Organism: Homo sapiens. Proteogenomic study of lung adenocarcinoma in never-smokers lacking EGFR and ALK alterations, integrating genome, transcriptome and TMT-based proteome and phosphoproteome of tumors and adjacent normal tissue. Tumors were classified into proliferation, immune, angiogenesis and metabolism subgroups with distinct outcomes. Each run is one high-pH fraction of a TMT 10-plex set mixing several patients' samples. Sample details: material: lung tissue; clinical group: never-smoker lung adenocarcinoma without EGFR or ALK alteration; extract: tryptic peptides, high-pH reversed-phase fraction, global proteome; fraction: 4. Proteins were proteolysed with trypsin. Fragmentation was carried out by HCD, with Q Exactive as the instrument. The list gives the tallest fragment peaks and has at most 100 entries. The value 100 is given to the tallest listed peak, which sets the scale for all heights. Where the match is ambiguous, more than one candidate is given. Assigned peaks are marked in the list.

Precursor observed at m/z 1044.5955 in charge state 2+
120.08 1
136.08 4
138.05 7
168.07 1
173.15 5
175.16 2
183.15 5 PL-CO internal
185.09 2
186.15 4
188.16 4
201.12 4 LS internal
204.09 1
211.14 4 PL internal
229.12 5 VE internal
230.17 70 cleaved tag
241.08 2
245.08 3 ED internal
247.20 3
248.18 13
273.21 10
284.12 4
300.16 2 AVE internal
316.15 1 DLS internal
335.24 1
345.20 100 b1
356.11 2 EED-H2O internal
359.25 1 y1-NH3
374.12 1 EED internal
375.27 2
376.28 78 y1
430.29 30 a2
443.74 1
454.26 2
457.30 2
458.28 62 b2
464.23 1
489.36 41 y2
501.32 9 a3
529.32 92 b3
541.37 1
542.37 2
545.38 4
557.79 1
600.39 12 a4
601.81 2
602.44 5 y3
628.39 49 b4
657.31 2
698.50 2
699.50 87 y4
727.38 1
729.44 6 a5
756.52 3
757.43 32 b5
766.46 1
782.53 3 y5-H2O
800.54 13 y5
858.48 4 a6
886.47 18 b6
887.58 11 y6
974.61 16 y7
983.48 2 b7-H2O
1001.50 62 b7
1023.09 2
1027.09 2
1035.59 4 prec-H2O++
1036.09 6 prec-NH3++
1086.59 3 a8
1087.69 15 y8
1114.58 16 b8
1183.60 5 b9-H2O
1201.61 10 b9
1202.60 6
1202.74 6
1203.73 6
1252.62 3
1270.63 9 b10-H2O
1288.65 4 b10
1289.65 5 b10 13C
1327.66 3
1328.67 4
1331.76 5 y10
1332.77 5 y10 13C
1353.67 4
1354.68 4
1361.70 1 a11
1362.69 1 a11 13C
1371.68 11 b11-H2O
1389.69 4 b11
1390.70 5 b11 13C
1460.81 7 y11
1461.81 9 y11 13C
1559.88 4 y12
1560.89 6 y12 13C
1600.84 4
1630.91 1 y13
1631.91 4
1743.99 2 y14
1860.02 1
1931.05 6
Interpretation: (+229.16)-DIAVEEDLSSTPLLK(+229.16)
Probability correct: 0.99
Mass error: -0.1 ppm
Matched intensity: 87%
Backbone bonds with an ion: 14 of 14
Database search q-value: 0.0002
Observed mass: 2087.176 Da
Order taken from the database: none